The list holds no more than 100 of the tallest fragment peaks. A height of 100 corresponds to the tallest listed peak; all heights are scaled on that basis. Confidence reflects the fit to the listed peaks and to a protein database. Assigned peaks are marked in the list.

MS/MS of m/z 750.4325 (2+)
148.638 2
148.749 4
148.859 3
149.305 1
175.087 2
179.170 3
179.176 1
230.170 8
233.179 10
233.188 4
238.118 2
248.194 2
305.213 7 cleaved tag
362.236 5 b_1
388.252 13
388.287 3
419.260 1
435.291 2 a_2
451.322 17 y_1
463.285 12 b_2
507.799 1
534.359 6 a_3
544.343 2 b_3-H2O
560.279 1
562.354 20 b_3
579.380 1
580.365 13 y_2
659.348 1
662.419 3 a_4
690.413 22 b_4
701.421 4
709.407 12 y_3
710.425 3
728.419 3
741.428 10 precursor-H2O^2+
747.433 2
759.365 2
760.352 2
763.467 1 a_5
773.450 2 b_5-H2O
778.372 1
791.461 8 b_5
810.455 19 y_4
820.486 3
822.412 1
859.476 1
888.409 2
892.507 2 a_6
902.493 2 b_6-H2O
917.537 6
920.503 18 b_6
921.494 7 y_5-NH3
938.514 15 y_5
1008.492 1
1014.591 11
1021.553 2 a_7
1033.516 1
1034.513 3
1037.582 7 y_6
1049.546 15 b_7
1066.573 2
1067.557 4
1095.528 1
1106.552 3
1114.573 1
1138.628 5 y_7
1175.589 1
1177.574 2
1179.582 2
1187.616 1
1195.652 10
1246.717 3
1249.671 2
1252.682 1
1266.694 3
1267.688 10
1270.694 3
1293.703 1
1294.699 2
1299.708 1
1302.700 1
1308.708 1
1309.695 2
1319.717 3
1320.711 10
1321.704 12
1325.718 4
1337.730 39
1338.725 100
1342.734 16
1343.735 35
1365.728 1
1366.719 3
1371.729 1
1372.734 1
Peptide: [TMTpro]-GTVQTEEK[TMTpro] (confidence 0.99)
Modifications: a TMTpro tag on the N-terminus and a TMTpro tag on K8
Chemical formula: C52[13C]14H112N12[15N]4O22
Error: +1.1 ppm
Explained intensity: 37%
Cleavages seen: 7 of 7
Protein match: Microtubule-associated protein 4 (Map4, P27546)
Organism: Mus musculus
Measured neutral mass: 1498.850 Da
Stretches of unproven order: none

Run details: The material is from Mus musculus. Proteins were subjected to digestion with trypsin. Precursors were fragmented using HCD.